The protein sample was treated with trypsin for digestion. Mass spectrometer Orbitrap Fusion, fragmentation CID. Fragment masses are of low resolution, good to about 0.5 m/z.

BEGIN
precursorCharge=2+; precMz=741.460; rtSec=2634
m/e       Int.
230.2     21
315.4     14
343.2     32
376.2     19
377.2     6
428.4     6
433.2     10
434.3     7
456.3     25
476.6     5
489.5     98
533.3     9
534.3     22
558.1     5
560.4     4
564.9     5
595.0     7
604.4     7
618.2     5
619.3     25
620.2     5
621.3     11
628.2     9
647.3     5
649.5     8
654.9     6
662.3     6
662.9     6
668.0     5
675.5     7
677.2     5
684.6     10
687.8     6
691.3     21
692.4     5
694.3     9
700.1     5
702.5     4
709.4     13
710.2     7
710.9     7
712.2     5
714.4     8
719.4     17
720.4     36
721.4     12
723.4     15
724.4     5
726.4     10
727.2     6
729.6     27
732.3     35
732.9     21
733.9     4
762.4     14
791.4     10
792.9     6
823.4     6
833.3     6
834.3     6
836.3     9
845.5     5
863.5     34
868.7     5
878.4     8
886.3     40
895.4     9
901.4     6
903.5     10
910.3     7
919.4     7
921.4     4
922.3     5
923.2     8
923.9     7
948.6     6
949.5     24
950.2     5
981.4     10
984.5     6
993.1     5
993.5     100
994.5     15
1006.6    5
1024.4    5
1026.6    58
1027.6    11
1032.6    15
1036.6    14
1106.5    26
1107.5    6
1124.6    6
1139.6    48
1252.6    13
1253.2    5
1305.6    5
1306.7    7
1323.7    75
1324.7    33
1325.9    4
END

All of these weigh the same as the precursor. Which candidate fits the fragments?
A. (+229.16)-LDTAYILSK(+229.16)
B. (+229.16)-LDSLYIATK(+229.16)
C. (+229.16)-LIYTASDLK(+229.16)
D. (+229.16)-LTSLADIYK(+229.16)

Option C: (+229.16)-LIYTASDLK(+229.16). The counts of b and y ions that match are 6 for A, 5 for B, 16 for C and 5 for D.

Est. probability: 99%
Ion assignments:
  376.2 y1
  604.4 y3
  691.3 y4
  762.4 y5
  863.5 y6
  1026.6 y7
  1139.6 y8
  343.2 b1
  456.3 b2
  619.3 b3
  720.4 b4
  791.4 b5
  878.4 b6
  993.5 b7
  1106.5 b8
  428.4 a2
  732.3 precursor-H2O++
  377.2 y1 isotope
  620.2 b3 isotope
  721.4 b4 isotope
  994.5 b7 isotope
  1027.6 y7 isotope
  1107.5 b8 isotope